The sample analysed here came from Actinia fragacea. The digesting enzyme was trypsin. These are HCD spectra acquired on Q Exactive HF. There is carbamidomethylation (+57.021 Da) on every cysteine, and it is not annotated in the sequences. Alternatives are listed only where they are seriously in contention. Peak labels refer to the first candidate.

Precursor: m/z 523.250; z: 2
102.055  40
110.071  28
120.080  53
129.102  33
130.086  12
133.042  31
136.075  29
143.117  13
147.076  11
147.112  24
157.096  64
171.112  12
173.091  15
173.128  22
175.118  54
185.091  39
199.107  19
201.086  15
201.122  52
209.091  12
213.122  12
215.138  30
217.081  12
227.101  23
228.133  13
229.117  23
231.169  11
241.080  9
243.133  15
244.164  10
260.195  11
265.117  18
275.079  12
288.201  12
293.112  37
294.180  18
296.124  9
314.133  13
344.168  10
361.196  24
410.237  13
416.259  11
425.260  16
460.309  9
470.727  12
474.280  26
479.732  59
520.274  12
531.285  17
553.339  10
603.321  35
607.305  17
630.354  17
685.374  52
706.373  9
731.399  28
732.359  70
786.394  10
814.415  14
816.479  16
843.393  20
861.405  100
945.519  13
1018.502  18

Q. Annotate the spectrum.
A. 175.118 (y1); 361.196 (y2); 474.280 (y3); 603.321 (y4); 732.359 (y5); 861.405 (y6); 479.732 (y7²⁺); 185.091 (b2); 314.133 (b3); 344.168 (y2-NH3); 843.393 (y6-H2O); 470.727 (y7-H2O²⁺); 296.124 (b3-H2O); 157.096 (a2); 102.055 (immonium E)

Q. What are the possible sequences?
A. SPEEELWR - firm

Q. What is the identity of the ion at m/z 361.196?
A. Peak at m/z 361.196, assigned y2: the last 2 residues (WR), charge 1+.

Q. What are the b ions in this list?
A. b2 and b3.